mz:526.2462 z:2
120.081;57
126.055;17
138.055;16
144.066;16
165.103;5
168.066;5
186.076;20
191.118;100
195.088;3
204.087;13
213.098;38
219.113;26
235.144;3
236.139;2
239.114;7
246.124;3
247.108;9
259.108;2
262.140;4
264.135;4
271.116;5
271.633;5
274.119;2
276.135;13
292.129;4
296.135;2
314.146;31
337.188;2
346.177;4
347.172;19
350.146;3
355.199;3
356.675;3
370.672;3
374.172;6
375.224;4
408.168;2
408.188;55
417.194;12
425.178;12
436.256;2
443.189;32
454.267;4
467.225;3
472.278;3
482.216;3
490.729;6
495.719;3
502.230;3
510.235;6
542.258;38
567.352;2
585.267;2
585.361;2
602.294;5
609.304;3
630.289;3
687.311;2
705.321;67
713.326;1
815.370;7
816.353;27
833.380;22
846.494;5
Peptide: AFQYVETHG 99%
Modifications: none | Molecular formula: C48H66N12O15 | Cleavages seen: 7 of 8 | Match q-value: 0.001 | Protein: Thioredoxin-dependent peroxide reductase, mitochondrial (PRDX3, P30048) | Location: 218-226 | Organism: Homo sapiens | Residues the ladder does not order: H8-G9
Fragment assignments: y2 = 213.10; y3 = 314.15; y4 = 443.19; y5 = 542.26; y5^2 = 271.63; y6 = 705.32; y7 = 833.38; y7^2 = 417.19; y8^2 = 490.73; b2 = 219.11; b3 = 347.17; b4 = 510.24; b5 = 609.30; y2-18 = 195.09; y3-18 = 296.14; y4-18 = 425.18; y6-18 = 687.31; y7-18 = 815.37; y7-17 = 816.35; y7-18^2 = 408.19; y8-17^2 = 482.22; a2 = 191.12; TH internal = 239.11; QY-28 internal = 264.14; FQ internal = 276.14; QY internal = 292.13; VETH internal = 467.23; Imm-F = 120.08

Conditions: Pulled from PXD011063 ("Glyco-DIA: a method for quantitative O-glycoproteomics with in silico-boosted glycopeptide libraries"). Taxon: Homo sapiens. Sample conditions: material: serum; depletion: top 12 abundant proteins depleted; extract: Jacalin lectin enrichment (T/Tn glycopeptides), high-pH fractionated. enzyme=trypsin. Acquisition details: instrument Orbitrap Fusion, fragmentation HCD.